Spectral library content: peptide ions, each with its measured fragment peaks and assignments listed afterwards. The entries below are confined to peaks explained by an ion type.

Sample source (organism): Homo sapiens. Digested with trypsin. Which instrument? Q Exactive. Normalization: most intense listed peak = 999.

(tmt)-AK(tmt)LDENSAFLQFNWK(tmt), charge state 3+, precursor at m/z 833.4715
Mz 101.071 Int 114 <immonium Q>
Mz 120.081 Int 715 <immonium F>
Mz 159.092 Int 94 <immonium W>
Mz 230.170 Int 837 <intact tag>
Mz 242.150 Int 88 <LQ internal>
Mz 248.139 Int 52 <QF-28 internal>
Mz 273.212 Int 43 <a1>
Mz 276.133 Int 56 <QF internal>
Mz 301.208 Int 42 <b1>
Mz 376.276 Int 662 <y1>
Mz 386.276 Int 54 <b3(2+)>
Mz 562.355 Int 436 <y2>
Mz 658.466 Int 44 <b2>
Mz 659.367 Int 84 <y3-17>
Mz 676.398 Int 386 <y3>
Mz 823.465 Int 392 <y4>
Mz 886.577 Int 832 <b4>
Mz 934.502 Int 144 <y5-17>
Mz 951.523 Int 176 <y5>
Mz 1015.620 Int 220 <b5>
Mz 1064.613 Int 99 <y6>
Mz 1101.668 Int 76 <a6>
Mz 1129.662 Int 549 <b6>
Mz 1188.698 Int 416 <a7>
Mz 1198.684 Int 250 <b7-18>
Mz 1216.695 Int 752 <b7>
Mz 1259.737 Int 303 <a8>
Mz 1269.721 Int 305 <b8-18>
Mz 1287.729 Int 999 <b8>
Mz 1406.805 Int 269 <a9>
Mz 1434.799 Int 598 <b9>
Mz 1547.880 Int 119 <b10>
Mz 1675.931 Int 64 <b11>
Conf.: 99%